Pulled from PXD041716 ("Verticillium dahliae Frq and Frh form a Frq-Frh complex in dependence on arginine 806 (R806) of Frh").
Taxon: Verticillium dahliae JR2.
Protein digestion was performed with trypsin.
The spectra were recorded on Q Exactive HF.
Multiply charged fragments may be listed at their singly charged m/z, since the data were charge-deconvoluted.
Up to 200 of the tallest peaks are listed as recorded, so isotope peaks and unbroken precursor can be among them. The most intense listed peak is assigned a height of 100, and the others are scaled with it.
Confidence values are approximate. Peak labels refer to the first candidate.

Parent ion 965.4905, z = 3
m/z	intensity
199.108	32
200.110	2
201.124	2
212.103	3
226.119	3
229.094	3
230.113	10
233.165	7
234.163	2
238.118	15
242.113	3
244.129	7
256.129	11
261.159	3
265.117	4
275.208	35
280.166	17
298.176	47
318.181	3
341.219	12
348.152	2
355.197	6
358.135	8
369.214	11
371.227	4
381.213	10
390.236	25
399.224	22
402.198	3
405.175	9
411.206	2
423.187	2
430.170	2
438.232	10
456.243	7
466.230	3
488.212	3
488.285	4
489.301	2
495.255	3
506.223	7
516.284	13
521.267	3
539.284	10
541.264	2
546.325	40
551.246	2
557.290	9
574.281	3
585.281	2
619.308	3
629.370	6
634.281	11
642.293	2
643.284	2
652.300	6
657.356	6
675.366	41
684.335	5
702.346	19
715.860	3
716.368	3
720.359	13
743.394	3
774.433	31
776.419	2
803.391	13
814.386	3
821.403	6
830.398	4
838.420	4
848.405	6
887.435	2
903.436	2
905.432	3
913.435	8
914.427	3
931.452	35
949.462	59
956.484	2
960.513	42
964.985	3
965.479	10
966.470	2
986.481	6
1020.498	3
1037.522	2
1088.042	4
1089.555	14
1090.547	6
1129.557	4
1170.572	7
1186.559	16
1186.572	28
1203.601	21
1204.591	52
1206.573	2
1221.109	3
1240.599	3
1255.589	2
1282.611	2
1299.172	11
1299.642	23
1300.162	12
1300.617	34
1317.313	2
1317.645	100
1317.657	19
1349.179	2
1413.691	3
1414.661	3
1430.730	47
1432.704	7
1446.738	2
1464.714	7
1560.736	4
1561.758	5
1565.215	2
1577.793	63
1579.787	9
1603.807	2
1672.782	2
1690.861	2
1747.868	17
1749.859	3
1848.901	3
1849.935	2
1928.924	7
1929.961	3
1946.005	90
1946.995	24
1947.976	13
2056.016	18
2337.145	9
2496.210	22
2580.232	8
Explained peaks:
199.11  b2
200.11  b2 13C
201.12  int(VT)
212.10  int(TQ-H2O)
226.12  int(QP)
229.09  int(NN)
230.11  int(TQ)
233.17  int(LF-CO)
238.12  int(PTG-H2O)
244.13  int(DK)
256.13  int(PTG)
261.16  int(LF)
265.12  int(TY)
275.21  y2
280.17  b3-H2O
298.18  b3
318.18  int(GLF)
355.20  int(PVTG)
358.14  int(NNE)
369.21  int(PTGL)
371.23  a4
381.21  b4-H2O
390.24  y3
399.22  b4
423.19  int(TGTY)
430.17  int(NEW)
438.23  b5-H2O
456.24  b5
488.29  int(LFIN)
489.30  y4
516.28  int(PTGLF)
539.28  b6-H2O
546.33  y5
557.29  b6
619.31  int(PVTGTY)
657.36  y6-H2O
675.37  y6
702.35  b7-H2O
715.86  y12^2+
716.37  y12^2+ 13C
720.36  b7
774.43  y7
803.39  b8-H2O
821.40  b8
931.45  b9-H2O
949.46  b9
960.51  y8
1037.52  y18^2+
1088.04  y19^2+
1089.56  y9
1129.56  b11-H2O
1186.57  b12-H2O
1203.60  y10
1204.59  b12
1299.64  b13-H2O
1317.65  y11
1317.66  b13
1413.69  y12-NH3
1430.73  y12
1446.74  b14-H2O
1464.71  b14
1577.79  b15
1690.86  y14
1946.01  y17
1947.00  y17 13C
2056.02  y18-H2O
2496.21  y22
2580.23  y23-NH3
Sequence: TPVTGTYTQPTGLFINNEWVEGVDKK (moderate, 80%); or PTVTGTYTQPTGLFINNEWVEGVDKK (very weak, 15%)